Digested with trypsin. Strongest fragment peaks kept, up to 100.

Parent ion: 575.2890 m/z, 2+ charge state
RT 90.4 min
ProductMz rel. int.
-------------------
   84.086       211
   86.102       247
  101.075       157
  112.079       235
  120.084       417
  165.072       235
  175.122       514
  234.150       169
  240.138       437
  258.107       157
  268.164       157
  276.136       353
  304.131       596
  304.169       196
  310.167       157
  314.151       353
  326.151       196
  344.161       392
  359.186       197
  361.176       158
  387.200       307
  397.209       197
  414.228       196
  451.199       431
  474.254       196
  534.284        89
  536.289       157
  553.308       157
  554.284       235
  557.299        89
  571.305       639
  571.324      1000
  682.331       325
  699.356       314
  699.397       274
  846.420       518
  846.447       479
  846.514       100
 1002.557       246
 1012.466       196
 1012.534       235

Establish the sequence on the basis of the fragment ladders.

The precursor m/z of 575.2890 at charge 2+ translates to a neutral mass of 1148.563 Da.

y series, C-terminal end first, starting from the mass of water plus a proton (19.018):
y1 175.122: +156.104 = R
y3 361.176: +186.054 = maybe A + D, or E + G; order not shown
y5 571.324: +210.148 = maybe L/I + P; order not shown
y7 846.447: +275.123 = maybe F + Q, or K + M(+15.99); order not shown
y8 1002.557: +156.110 = maybe R
Taking the last y ion from MH+ leaves 147.01 = M(+15.99)

b series | from N-terminus | start H+ (1.007):
b2 304.131: +303.124 = maybe M(+15.99) + R; order not shown
b3 451.199: +147.068 = F
b ion 846.420: +395.221 = a stretch that the mass alone does not identify
From the last b ion to the whole peptide (MH+ - H2O): 285.14 = maybe E + R, or V + W; order not shown

Given the precursor mass, the b ion at 451.199 and the y ion at 571.324 break bonds that are 128.05 apart: Q
Given the precursor mass, the b ion at 846.420 and the y ion at 361.176 break bonds that are 57.02 apart: G
Given the precursor mass, the b ion at 846.420 and the y ion at 175.122 break bonds that are 129.04 apart: E

These singly charged ions give only part of the sequence: M[Oxidation][156.110]FQ[210.148]GER.

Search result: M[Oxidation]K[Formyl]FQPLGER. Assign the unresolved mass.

K[Formyl] weighs 156.090, for the gap of 156.110.
PL weighs 210.137, for the gap of 210.148.
The whole peptide comes to 1148.565 Da, against 1148.563 measured.

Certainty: 90%
Interpreted peaks:
571.324	y(5)+
304.131	b(2)+
846.420	b(7)+
175.122	y(1)+
846.447	y(7)+
451.199	b(3)+
120.084	imm. F
344.161	y(3)-NH3+
276.136	a(2)+
387.200	b(3)-CH4SO+
1002.557	y(8)+
554.284	y(5)-NH3+
397.209	internal PLGE
361.176	y(3)+
268.164	internal PLG
553.308	y(5)-H2O+